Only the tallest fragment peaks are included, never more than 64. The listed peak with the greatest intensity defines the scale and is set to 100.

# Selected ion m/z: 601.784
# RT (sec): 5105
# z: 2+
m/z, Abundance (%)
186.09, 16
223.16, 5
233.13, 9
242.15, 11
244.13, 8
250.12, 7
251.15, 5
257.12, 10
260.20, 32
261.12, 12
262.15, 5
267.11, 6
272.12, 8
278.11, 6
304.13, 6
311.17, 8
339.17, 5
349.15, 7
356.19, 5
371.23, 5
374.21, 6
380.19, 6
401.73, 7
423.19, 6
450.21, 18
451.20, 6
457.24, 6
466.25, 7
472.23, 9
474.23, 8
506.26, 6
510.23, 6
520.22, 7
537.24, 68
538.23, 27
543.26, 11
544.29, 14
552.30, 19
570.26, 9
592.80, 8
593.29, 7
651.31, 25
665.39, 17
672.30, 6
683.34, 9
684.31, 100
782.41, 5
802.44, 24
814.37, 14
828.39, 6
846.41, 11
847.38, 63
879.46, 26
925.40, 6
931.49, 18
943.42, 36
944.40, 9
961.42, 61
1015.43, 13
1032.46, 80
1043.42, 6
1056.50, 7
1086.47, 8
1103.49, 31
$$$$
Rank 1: VAANYFSGMSR (99%)
Mods: none
Elemental formula: C52H79N15O16S
Intensity explained: 52%
Observed mass: 1201.553 Da
Ions assigned: 186.09: internal-AN, 242.15: b3, 250.12: internal-NY-CO, 257.12: internal-AAN, 262.15: y2, 278.11: internal-NY, 339.17: b4-NH3, 349.15: internal-ANY, 356.19: b4, 450.21: y4, 520.22: y5-NH3, 537.24: y5, 684.31: y6, 847.38: y7, 944.40: y8-NH3, 961.42: y8, 1015.43: y9-NH3, 1032.46: y9, 1086.47: y10-NH3, 1103.49: y10

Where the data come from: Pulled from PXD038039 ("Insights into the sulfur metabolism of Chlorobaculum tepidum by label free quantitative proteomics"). Organism of origin: Chlorobaculum tepidum TLS. Lysis in S-TRAP buffer, TCEP/IAA, S-TRAP digestion, C18 desalting; nanoLC (C18, 45 min gradient for globules, 180 min for cells) on Orbitrap Fusion Lumos, DDA, HCD. Experimental condition: material: whole cell lysate; time: 20 hours post incubation. The proteins had been digested by trypsin. Precursor fragmentation: HCD.